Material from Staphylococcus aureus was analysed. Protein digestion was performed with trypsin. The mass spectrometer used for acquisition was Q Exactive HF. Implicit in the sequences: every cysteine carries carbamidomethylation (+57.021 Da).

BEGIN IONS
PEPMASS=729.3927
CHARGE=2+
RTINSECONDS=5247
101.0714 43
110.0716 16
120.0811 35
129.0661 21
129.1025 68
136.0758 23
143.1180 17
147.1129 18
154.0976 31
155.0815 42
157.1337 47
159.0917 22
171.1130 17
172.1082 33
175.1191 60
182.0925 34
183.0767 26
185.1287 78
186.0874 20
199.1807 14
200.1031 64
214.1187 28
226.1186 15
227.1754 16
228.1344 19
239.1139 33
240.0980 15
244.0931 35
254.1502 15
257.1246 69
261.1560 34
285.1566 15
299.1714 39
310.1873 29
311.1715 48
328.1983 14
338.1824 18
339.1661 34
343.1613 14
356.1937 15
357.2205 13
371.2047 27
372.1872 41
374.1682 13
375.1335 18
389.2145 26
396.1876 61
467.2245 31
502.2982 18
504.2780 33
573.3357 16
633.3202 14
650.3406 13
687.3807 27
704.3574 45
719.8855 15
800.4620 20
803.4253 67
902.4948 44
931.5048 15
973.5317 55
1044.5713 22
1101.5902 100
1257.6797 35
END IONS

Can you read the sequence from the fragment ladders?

The neutral mass of the precursor (m/z 729.3927, 2+) is 1456.771 Da.

Starting from water plus a proton (19.018), the y series reads from the C-terminus:
y1 147.1129: +128.0951 = K
y2 261.1560: +114.0431 = N
y3 389.2145: +128.0585 = Q
y4 502.2982: +113.0837 = L/I
y5 573.3357: +71.0375 = A
y6 687.3807: +114.0450 = N
y7 800.4620: +113.0813 = L/I
y8 931.5048: +131.0428 = M
Remainder from the last y ion to MH+: 526.27 = a gap, not read here

That gives [gap 526.27]MLNALQNK; these steps do not settle the rest. Any L could be I.

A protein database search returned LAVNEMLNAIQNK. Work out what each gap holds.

LAVNE accounts for the 526.27 gap (calc. 526.275).
Calculated mass 1456.771 Da; observed 1456.771 Da.

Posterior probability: 98%
Labelled peaks:
ion	m/z
b2	185.13
y1-H2O	129.10
a2	157.13
imm Q	101.07
y3-NH3	372.19
y2	261.16
y6	687.38
y3-H2O	371.20
y3	389.21
y7	800.46
y1	147.11
y4	502.30
y5	573.34
y8	931.50
Looks chimeric with: QAGVGAAVVAELSER (2+, m/z 728.89): y1 175.12, b2 200.10, b3 257.12, b4 356.19, y4 504.28, y5 633.32, y6 704.36, y7 803.43, y8 902.49, y9 973.53, y10 1044.57, y11 1101.59, y13 1257.68